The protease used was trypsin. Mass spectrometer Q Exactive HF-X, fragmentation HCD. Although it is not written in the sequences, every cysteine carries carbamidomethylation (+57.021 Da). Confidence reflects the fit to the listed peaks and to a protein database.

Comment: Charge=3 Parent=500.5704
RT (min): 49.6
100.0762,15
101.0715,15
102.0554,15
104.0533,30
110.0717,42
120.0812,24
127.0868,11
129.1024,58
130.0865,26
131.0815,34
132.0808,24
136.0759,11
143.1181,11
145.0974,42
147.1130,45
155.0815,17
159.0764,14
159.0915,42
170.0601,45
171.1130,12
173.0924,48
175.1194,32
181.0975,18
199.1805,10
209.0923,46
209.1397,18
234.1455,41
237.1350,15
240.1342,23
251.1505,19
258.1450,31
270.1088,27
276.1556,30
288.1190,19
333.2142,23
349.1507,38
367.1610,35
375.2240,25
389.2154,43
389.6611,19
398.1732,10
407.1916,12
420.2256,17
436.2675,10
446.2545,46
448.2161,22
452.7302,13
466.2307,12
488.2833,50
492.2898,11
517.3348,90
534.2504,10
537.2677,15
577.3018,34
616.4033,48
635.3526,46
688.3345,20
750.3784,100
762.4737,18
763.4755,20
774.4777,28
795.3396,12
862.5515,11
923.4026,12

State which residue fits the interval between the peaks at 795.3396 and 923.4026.
For a gap of 128.0630, the match is glutamine (Q), with residue mass 128.0586.

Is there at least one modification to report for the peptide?
The answer is no.

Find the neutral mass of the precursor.
1498.689 Da, from (m/z − 1.00728) × 3.

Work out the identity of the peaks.
y1 at 147.1130 | y2 at 276.1556 | y3 at 375.2240 | y5 at 577.3018 | b6 at 795.3396 | b6^2 at 398.1732 | b7 at 923.4026 | y1-H2O at 129.1024 | y1-NH3 at 130.0865 | y2-H2O at 258.1450 | y6-NH3 at 688.3345 | b4-NH3 at 534.2504 | b6-NH3^2 at 389.6611 | imm. Q at 101.0715 | imm. E at 102.0554 | imm. M at 104.0533 | imm. H at 110.0717 | imm. W at 159.0915

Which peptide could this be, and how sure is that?
  WLHNEDQMAVEK: 99%

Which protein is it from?
Transaldolase (Taldo1, Q93092), residues 296 to 307.

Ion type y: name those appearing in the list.
y1, y2, y3 and y5.